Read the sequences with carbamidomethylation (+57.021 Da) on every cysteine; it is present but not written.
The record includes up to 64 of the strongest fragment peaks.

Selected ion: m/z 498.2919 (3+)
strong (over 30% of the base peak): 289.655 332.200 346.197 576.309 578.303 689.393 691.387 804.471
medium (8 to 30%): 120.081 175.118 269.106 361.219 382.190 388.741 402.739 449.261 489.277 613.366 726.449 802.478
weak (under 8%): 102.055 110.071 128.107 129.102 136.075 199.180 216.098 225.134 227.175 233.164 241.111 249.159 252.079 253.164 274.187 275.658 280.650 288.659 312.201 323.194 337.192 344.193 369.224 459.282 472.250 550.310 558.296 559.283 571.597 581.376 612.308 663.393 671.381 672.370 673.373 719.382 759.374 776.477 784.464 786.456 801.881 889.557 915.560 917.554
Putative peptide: (+42.01)-LRHEILLSQSVR, 99%
Modified residues: acetylation on the N-terminus
Elemental formula: C65H113N21O19
Calculated mass: 1491.8522 Da
Precursor error: +1.1 ppm
Matched intensity: 76%
Backbone bonds with an ion: 10 of 11
Organism: Homo sapiens
Order not shown by the fragments: L1-R2
Annotated peaks: y5 (576.309) | y6 (689.393) | b5 (691.387) | b4 (578.303) | b5++ (346.197) | b4++ (289.655) | b6 (804.471) | y7 (802.478) | b6++ (402.739) | y4 (489.277) | y3 (361.219) | y1 (175.118) | b3 (449.261) | a6 (776.477) | imm. E (102.055) | internal IL-CO (199.180) | a5 (663.393) | b7 (917.554) | imm. H (110.071) | y5-NH3 (559.283) | y4-NH3 (472.250) | y2 (274.187) | internal IL (227.175) | b5-H2O++ (337.192) | b5-H2O (673.373) | y6-H2O (671.381) | y6-NH3 (672.370) | a4 (550.310) | a1 (128.107) | b3++ (225.134) | b7++ (459.282) | y5++ (288.659) | internal SQ (216.098) | a7 (889.557) | y8 (915.560) | y7-H2O (784.464) | y3-NH3 (344.193) | b6-H2O (786.456) | b2 (312.201) | y5-H2O (558.296) | b4-H2O++ (280.650)

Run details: Organism: Homo sapiens. Proteolysis was carried out with trypsin. Method used for fragmentation: HCD.